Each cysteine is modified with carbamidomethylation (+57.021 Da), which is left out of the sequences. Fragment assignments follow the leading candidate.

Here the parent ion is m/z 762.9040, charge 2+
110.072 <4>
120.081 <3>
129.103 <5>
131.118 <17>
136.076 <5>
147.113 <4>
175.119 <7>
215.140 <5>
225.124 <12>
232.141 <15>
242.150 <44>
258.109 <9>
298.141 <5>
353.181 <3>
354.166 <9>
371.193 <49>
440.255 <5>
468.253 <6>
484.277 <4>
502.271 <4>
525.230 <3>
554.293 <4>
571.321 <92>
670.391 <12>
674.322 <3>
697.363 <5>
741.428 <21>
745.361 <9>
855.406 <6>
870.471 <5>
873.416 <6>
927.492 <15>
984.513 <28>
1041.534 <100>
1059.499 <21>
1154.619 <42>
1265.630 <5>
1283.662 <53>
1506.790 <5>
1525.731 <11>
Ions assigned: 175.12 (y1), 225.12 (b2-NH3), 232.14 (y2), 242.15 (b2), 258.11 (int(QE)), 353.18 (b3-H2O), 354.17 (b3-NH3), 371.19 (b3), 484.28 (b4), 554.29 (y5-NH3), 571.32 (y5), 670.39 (y6), 697.36 (y14-H2O++), 741.43 (y7), 870.47 (y8), 927.49 (y9), 984.51 (y10), 1041.53 (y11), 1154.62 (y12), 1283.66 (y13)
Likeliest peptide: LQELGGGEAVPLEGR (confident, 99%)
Modifications: none
Formula: C65H109N19O23
Precursor error: -0.6 ppm
Share of listed intensity explained: 80%
Cleavages seen: 11 of 14
Protein match: 4-hydroxy-3-methylbut-2-enyl diphosphate reductase (ispH, A0A7H8U993)
Location: 282-296
Species: Enterobacter cloacae
Precursor neutral mass: 1523.793 Da

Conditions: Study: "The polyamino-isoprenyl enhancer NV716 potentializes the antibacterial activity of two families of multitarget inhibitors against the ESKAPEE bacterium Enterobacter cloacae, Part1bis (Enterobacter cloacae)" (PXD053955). In terms of species, the sample is from Enterobacter cloacae. Sample conditions: strain: ATCC 23355; material: cell lysate; extract: streptavidin enrichment of click-labelled proteins. Proteolysis: trypsin. What were the spectra measured on? Q Exactive Plus. Fragment peaks have been charge-reduced to 1+ wherever their charge could be determined.